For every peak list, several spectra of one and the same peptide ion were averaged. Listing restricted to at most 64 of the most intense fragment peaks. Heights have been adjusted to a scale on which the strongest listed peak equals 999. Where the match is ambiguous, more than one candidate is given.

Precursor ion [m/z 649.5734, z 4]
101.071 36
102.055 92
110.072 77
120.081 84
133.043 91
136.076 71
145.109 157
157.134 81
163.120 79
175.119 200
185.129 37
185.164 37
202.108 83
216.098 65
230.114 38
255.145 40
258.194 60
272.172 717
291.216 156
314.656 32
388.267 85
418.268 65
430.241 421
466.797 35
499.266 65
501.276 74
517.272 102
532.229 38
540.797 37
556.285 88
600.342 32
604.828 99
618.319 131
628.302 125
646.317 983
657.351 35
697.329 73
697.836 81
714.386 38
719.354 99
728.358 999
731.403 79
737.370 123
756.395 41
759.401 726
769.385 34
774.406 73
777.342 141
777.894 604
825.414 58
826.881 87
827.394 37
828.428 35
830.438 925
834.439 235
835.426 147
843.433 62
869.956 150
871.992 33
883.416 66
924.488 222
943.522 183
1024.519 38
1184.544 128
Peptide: (itraq4)-LGDSELALVC(cam)SQRPASLSQS(ph)PR [90%]; alternatively (itraq4)-LGDSELALVC(cam)SQRPASLS(ph)QSPR [5%]
Too few site-determining ions to place the modification firmly.
Monoisotopic mass: 2594.2646 Da; Species: Mus musculus; Order not shown by the fragments: G2-D3, S11-S20
Peak assignments, taking the likeliest candidate: 101.07 -> imm. Q, 102.06 -> imm. E, 133.04 -> imm. C(cam), 145.11 -> cleaved tag, 157.13 -> internal-LA-CO, 175.12 -> y1, 185.13 -> internal-LA, 216.10 -> internal-SQ, 255.15 -> y2-NH3, 258.19 -> b1, 272.17 -> y2, 430.24 -> b3, 499.27 -> b4-H2O, 517.27 -> b4, 532.23 -> internal-C(cam)SQR, 540.80 -> y10-H3PO4++, 556.29 -> y5-H3PO4, 604.83 -> y11-H3PO4++, 618.32 -> a5, 628.30 -> b5-H2O, 646.32 -> b5, 697.33 -> y12++, 697.84 -> y12++ isotope, 728.36 -> y13-H3PO4++, 731.40 -> a6, 756.40 -> y7-H3PO4, 759.40 -> b6, 777.34 -> y13++, 777.89 -> y14-H3PO4++, 826.88 -> y14++, 827.39 -> y14++ isotope, 830.44 -> b7, 834.44 -> y15-H3PO4++, 869.96 -> y16-H3PO4++, 883.42 -> y15++, 924.49 -> y9-H3PO4, 943.52 -> b8

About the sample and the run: In terms of species, the sample is from Mus musculus. MS/MS fragmentation: HCD.